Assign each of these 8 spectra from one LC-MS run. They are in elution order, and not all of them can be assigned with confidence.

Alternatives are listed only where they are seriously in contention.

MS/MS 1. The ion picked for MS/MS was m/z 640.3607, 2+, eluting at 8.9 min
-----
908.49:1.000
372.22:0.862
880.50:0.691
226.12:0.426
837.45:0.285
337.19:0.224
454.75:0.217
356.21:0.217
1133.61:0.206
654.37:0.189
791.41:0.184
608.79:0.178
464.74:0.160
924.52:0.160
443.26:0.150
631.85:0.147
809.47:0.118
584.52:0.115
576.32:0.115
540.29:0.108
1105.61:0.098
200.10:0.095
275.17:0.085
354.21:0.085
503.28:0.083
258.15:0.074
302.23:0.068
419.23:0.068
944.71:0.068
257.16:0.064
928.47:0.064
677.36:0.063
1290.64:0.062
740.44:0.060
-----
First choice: AQRPSPK(lac)APQK, probability 75%; alternatively another sequence or form, probability 25%
Annotated peaks:
200.10: b2
226.12: int. PQ
257.16: y2-H2O
258.15: y2-NH3
275.17: y2
354.21: y3-H2O
356.21: b3
372.22: y3
419.23: b7++
443.26: y4
454.75: b8++
503.28: b9++
540.29: b5
631.85: p-NH3++
740.44: y6
809.47: a7
837.45: b7
880.50: a8
908.49: b8
924.52: y8
1105.61: a10
1133.61: b10

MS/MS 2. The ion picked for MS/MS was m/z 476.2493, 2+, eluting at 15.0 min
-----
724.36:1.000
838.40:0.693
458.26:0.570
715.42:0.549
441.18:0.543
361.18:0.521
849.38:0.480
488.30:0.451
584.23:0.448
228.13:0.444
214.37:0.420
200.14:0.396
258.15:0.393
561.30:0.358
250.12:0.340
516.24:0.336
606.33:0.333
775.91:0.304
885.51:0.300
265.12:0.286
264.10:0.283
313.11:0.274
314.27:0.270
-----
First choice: INYK(lac)GER, probability 90%
Annotated peaks:
200.14: a2
228.13: b2
361.18: y3
561.30: y4
724.36: y5
838.40: y6

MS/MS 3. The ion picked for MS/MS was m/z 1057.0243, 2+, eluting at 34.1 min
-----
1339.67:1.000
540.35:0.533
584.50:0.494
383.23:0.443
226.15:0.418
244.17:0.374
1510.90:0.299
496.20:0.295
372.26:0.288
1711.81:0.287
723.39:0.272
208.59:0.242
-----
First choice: VTK(lac)NEEPSEEEIDAPKPK as its M+1 isotope, probability 40%; alternatively another sequence or form, probability 60%
Annotated peaks:
226.15: y2-H2O
244.17: y2
372.26: y3
383.23: b3-H2O
540.35: y5
1339.67: y12
1711.81: y15

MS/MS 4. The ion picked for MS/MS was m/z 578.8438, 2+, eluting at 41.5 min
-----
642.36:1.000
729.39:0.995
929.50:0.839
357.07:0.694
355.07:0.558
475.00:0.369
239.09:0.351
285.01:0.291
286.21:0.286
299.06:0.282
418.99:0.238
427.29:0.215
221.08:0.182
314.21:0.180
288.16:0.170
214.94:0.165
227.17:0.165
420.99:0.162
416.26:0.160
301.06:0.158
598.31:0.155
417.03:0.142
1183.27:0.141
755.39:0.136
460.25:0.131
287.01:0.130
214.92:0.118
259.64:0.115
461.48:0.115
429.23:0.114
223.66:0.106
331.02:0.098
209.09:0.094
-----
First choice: ILK(lac)SPEIQR as its M+1 isotope, probability 90%
Annotated peaks:
227.17: b2
416.26: y3
427.29: b3
642.36: y5
729.39: y6
929.50: y7

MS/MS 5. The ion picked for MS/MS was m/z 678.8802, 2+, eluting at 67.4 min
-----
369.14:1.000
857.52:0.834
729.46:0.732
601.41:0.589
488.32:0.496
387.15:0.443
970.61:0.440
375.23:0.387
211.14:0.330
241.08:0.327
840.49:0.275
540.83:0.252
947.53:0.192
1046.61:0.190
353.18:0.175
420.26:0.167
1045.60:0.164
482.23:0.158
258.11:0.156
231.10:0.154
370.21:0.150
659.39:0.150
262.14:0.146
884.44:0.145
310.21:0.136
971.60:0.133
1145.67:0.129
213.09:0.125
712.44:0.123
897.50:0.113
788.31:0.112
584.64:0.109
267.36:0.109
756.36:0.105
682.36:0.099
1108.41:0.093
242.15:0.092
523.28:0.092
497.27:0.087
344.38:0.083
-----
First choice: EEQLQQILK(lac)R, probability 90%
Annotated peaks:
231.10: a2
241.08: b2-H2O
242.15: int. QL
258.11: int. EQ
369.14: b3-H2O
375.23: y2
387.15: b3
482.23: b4-H2O
488.32: y3
601.41: y4
712.44: y5-NH3
729.46: y5
756.36: b6
840.49: y6-NH3
857.52: y6
970.61: y7

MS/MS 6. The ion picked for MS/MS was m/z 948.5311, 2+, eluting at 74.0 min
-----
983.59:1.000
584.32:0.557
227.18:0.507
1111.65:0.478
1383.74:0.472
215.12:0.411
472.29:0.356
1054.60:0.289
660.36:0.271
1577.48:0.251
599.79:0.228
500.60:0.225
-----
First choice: LLASQGSQGAPLLSTPK(lac)R, probability 40%; alternatively another sequence or form, probability 60%
Annotated peaks:
227.18: b2
472.29: y3
660.36: y5
983.59: y8
1111.65: y10
1383.74: y13

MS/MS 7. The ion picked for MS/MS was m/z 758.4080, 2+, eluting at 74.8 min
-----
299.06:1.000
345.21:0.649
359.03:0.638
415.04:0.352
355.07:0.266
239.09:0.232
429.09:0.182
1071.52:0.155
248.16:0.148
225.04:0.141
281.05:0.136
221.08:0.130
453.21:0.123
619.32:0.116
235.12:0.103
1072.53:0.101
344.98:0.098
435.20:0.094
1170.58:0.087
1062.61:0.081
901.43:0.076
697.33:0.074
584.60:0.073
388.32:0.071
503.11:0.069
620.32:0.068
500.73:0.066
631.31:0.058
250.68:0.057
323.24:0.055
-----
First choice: K(lac)DHPFGFVAVPTK as its M+1 isotope, probability 90%
Annotated peaks:
248.16: y2
345.21: y3
435.20: b3-H2O
453.21: b3
619.32: int. PFGFVA
697.33: b5
901.43: b7
1062.61: y10
1071.52: b9
1170.58: b10

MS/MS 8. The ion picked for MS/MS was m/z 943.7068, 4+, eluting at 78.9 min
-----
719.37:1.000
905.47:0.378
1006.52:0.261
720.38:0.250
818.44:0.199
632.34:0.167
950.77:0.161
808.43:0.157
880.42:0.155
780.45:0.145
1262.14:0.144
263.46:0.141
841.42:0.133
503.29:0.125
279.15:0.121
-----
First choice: K(lac)TQQLHPVLQKPSVFGNDSDDDDETSVSESLQR, probability 25%; alternatively KTQQLHPVLQK(lac)PSVFGNDSDDDDETSVSESLQR, probability 5%; alternatively another sequence or form, probability 70%
Localization is not certain.
Annotated peaks for the leading candidate:
503.29: y4
632.34: y5
719.37: y6
808.43: b6
818.44: y7
841.42: b22+++
905.47: b7
1006.52: y9

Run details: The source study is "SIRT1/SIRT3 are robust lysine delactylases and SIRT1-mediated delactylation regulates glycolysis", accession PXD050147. The sample analysed here came from Homo sapiens. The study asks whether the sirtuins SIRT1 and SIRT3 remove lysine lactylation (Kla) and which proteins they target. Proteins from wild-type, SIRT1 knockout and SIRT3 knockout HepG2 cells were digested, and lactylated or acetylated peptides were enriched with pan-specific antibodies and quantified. Cleaved with trypsin. The instrument in this experiment was Q Exactive HF; ions were fragmented by HCD.